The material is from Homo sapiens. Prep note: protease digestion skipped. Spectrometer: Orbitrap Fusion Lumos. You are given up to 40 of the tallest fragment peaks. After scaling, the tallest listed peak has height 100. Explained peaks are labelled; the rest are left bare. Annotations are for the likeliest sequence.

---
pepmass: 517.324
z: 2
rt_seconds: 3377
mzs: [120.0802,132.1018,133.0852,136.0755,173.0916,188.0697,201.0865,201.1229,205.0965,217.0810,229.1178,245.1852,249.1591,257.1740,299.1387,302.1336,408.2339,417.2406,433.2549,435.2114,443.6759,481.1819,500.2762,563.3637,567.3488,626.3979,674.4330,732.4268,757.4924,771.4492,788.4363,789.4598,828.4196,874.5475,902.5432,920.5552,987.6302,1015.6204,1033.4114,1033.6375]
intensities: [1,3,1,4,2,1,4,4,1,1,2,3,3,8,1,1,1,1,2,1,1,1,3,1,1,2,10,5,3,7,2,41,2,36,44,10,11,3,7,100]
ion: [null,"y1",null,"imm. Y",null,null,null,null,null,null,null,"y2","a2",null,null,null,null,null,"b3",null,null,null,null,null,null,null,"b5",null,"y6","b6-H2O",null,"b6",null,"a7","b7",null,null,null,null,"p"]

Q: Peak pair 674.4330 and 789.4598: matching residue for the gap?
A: The two peaks differ by 115.0268; this matches aspartate (D), residue mass 115.0269.

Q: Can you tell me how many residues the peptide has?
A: 8 residues.

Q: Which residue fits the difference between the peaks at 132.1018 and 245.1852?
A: The gap comes to 113.0834. The residue that fits is leucine or isoleucine (L/I), residue mass 113.0841.

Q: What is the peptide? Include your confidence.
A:
1. YLRLKDII (confidence 99%)

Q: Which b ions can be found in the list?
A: b3, b5, b6 and b7.